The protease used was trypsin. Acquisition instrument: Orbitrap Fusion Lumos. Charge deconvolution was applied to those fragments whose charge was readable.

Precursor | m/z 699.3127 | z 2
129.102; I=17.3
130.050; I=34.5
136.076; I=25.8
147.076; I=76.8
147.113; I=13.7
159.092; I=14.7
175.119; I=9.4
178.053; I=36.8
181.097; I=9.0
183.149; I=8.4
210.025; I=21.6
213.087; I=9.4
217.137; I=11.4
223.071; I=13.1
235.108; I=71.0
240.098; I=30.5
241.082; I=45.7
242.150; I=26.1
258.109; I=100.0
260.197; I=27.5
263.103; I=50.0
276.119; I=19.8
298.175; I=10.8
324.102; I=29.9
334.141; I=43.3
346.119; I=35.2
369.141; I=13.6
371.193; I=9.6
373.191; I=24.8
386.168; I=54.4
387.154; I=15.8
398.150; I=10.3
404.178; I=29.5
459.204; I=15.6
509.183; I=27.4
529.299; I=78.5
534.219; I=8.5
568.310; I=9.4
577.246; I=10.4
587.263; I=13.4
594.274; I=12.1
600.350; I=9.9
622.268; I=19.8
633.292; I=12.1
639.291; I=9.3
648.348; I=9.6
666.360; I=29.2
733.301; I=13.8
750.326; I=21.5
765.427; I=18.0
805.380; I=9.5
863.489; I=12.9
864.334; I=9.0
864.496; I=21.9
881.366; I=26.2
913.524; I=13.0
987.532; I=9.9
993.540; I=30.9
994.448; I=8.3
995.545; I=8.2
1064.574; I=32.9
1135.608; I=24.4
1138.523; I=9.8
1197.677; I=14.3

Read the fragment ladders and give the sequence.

With m/z 699.3127 and charge 2+, the precursor has a neutral mass of 1396.611 Da.

y series (read from the C-terminus; start 19.018, water plus a proton):
y1 147.076: +128.058 = Q
y2 276.119: +129.043 = E
y3 404.178: +128.059 = Q
Last y ion to MH+: 993.44 = a stretch that the mass alone does not identify

Take a proton (1.007) as the start and read the b series from the N-terminus:
b2 324.102: +323.095 = a gap that could be C(+57.02) + Y
b4 509.183: +185.081 = a gap that could be A + N, or G + Q
b5 622.268: +113.085 = L/I
b6 750.326: +128.058 = Q
b7 881.366: +131.040 = M
b8 994.448: +113.082 = L/I
Final b -> MH+ less water: 385.16 = a stretch that the mass alone does not identify

From these steps alone: [323.095][185.081]LQMLQEQ. Each L may be isoleucine.

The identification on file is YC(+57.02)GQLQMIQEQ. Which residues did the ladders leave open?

323.095 = YC(+57.02) (calculated 323.094)
185.081 = GQ (calculated 185.080)
Peptide mass: 1396.612 Da (calculated).

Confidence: 99%
Fragment annotation:
147.076: y1
276.119: y2
404.178: y3
324.102: b2
509.183: b4
622.268: b5
750.326: b6
881.366: b7
994.448: b8
130.050: y1-NH3
258.109: y2-H2O
386.168: y3-H2O
387.154: y3-NH3
733.301: b6-NH3
864.334: b7-NH3
594.274: a5
346.119: int(C(+57.02)GQ)
371.193: int(IQE)
373.191: int(LQM)
459.204: int(C(+57.02)GQL)
136.076: Imm-Y